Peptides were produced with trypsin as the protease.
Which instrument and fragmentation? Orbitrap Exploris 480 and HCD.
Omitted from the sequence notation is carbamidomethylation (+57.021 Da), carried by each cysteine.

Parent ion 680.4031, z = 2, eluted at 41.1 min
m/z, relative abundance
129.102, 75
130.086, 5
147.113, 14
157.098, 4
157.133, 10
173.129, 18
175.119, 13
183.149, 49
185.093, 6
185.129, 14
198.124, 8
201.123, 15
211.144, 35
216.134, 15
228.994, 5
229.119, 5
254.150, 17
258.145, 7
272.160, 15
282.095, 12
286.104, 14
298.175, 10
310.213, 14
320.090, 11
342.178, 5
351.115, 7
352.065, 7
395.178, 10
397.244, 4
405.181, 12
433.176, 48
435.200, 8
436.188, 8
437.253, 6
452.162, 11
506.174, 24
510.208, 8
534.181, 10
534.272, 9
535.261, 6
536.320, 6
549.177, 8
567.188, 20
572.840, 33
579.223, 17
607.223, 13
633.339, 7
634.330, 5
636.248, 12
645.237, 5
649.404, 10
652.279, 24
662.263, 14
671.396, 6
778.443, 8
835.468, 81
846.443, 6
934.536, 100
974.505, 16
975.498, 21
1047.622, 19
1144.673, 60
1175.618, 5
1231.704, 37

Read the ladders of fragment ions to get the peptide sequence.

Precursor m/z 680.4031, charge 2+, neutral mass 1358.792 Da.

In the y series, reading runs from the C-terminus and begins at water plus a proton (19.018):
y1 175.119: +156.101 = R
y3 437.253: +262.134 = a gap that fits V + Y (order open)
y4 536.320: +99.067 = V
y5 649.404: +113.084 = L/I
y6 778.443: +129.039 = E
y7 835.468: +57.025 = G
y8 934.536: +99.068 = V
y9 1047.622: +113.086 = L/I
y10 1144.673: +97.051 = P
y11 1231.704: +87.031 = S
From: last y ion; to: whole peptide (MH+); difference: 128.09 = K

These steps get as far as KSPLVGELV{262.134}R, leaving the gaps open. Any L could be I.

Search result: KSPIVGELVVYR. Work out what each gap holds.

VY accounts for the 262.134 gap (calc. 262.132).
Calculated mass 1358.792 Da; observed 1358.792 Da.

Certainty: confident, 99%
Peak annotations: 175.119 y1, 198.124 b2-H2O, 216.134 b2, 298.175 internal-SPI, 310.213 internal-PIV, 397.244 internal-SPIV, 437.253 y3, 536.320 y4, 572.840 y10++, 649.404 y5, 671.396 precursor-H2O++, 778.443 y6, 835.468 y7, 934.536 y8, 1047.622 y9, 1144.673 y10, 1231.704 y11
Another precursor seems to contribute: LASIGANVVVCQK/2 at m/z 679.87, with 147.113 y1, 185.129 b2, 272.160 b3, 435.200 y3, 534.272 y4, 633.339 y5, 974.505 y9